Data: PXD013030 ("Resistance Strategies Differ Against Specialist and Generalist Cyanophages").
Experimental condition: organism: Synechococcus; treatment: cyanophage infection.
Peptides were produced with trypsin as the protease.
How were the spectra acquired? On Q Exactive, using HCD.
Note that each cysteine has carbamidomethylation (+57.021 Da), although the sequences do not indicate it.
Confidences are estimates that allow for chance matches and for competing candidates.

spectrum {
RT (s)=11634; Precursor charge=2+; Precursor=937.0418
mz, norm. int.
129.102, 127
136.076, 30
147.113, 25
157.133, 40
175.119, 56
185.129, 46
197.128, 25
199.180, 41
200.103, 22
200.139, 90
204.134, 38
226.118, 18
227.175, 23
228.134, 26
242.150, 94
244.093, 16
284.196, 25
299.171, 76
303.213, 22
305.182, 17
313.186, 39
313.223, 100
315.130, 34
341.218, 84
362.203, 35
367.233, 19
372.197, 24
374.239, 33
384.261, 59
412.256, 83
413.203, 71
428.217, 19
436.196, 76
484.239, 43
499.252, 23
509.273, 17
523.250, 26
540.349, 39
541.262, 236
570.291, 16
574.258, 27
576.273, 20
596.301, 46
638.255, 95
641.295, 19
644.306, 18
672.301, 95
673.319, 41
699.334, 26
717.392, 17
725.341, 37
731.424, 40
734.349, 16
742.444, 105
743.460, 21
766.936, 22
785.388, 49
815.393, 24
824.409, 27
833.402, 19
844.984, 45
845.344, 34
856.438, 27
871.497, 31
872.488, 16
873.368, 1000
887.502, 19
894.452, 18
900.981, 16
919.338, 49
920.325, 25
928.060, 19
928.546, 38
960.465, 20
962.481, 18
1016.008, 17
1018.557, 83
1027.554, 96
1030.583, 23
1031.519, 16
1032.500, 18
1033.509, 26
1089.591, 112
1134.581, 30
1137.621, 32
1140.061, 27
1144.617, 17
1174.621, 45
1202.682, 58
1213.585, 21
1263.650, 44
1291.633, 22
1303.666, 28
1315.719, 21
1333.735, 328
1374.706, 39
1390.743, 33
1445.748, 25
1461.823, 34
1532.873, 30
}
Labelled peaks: y1 147.113 | y2 204.134 | y3 305.182 | y4 362.203 | y5 509.273 | y6 596.301 | y7 725.341 | y8 824.409 | y11 1137.621 | y13 1333.735 | y14 1461.823 | y14^2 731.424 | y15 1532.873 | y15^2 766.936 | y17^2 844.984 | b2 185.129 | b3 242.150 | b4 341.218 | b5 412.256 | b6 540.349 | y1-H2O 129.102 | y13-H2O 1315.719 | a2 157.133 | a4 313.223 | a5 384.261 | internal GVA 228.134
Match: AIGVAKPVSILVESFGTGK 0.99
Chemical formula: C86H145N21O25; Monoisotopic mass: 1872.0720 Da; Intensity explained: 28%; Cleavages seen: 14 of 18; Observed mass: 1872.069 Da; Residues the ladder does not order: A1-I2, P7-V8, S9-L11